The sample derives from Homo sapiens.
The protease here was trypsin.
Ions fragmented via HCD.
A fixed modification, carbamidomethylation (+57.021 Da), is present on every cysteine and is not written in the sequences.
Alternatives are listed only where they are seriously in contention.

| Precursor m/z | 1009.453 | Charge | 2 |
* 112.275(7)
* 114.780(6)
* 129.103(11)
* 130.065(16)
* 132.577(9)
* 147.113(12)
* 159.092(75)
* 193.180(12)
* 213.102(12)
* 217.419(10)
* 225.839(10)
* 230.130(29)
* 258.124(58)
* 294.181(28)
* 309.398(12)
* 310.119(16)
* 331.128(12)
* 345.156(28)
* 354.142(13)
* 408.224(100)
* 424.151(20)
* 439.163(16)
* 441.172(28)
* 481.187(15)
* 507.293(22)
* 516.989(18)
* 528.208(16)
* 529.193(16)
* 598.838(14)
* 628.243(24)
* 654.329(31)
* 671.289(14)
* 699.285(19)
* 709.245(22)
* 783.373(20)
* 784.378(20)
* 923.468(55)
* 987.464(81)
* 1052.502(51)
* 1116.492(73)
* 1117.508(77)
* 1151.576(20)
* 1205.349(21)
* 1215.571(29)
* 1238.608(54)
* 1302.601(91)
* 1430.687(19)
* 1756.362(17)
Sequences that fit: {"WASENGASVEGFEM(ox)VNFK": 0.99}
Mods: oxidation on M14
Molecular formula: C89H128N22O30S
Calculated mass: 2016.8887 Da
Share of listed intensity explained: 63%
Backbone bonds with an ion: 11 of 17
Taxon: Homo sapiens
Observed mass: 2016.891 Da
Order not shown by the fragments: W1-A2, E4-A7, V9-E10, G11-F12
What each peak is: 129.103 y1-H2O, 147.113 y1, 159.092 W immonium, 230.130 a2, 258.124 b2, 294.181 y2, 331.128 int SEN, 345.156 b3, 408.224 y3, 424.151 int FEM(ox), 507.293 y4, 628.243 b6-NH3, 654.329 y5, 783.373 y6, 784.378 y6 isotope, 923.468 y8-CH4SO, 987.464 y8, 1052.502 y9-CH4SO, 1151.576 y10-CH4SO, 1215.571 y10, 1238.608 y11-CH4SO, 1302.601 y11